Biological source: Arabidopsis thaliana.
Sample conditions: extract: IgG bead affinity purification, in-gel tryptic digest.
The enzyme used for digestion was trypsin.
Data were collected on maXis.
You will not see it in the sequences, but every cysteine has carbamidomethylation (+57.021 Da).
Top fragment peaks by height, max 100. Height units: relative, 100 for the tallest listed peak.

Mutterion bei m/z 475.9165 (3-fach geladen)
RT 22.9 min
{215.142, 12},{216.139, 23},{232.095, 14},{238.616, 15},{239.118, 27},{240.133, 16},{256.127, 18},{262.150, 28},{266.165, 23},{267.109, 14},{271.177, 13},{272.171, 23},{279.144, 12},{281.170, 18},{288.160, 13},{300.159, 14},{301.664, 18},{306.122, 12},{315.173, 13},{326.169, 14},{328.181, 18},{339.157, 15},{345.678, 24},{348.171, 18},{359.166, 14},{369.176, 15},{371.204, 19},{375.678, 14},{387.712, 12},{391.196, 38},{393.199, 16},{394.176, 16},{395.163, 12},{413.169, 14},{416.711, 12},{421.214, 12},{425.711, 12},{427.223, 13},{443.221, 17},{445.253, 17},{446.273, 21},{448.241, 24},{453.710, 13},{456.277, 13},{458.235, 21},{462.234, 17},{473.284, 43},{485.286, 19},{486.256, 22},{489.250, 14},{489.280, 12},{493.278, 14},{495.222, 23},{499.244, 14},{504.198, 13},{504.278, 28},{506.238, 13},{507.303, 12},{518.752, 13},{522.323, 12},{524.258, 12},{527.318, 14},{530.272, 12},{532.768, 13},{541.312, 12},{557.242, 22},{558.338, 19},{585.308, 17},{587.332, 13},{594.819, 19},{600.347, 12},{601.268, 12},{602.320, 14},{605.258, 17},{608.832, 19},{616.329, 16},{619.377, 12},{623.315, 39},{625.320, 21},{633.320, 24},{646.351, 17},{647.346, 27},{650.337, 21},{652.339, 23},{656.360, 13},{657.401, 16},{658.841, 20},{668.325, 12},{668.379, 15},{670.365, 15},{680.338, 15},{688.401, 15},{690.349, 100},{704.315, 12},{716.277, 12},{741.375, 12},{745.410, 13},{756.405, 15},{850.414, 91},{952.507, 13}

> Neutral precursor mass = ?
Multiplying (m/z − 1.00728) by 3 gives a neutral mass of 1424.728 Da.

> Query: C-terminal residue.
Arginine (R).

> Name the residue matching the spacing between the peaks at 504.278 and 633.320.
The spacing comes out at 129.042. That corresponds to glutamate (E), residue mass 129.043.

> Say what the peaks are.
262.150 y_2, 266.165 b_2, 345.678 y_6++, 391.196 y_3, 504.278 y_4, 623.315 b_5, 633.320 y_5, 690.349 y_6

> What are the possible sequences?
KHEVEIGELESR
Match confidence: 99%

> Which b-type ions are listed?
b2 and b5.

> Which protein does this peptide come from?
Structural maintenance of chromosomes protein 3 (SMC3, Q56YN8), residues 436 to 447 (not unique: other genes encoding it, 4).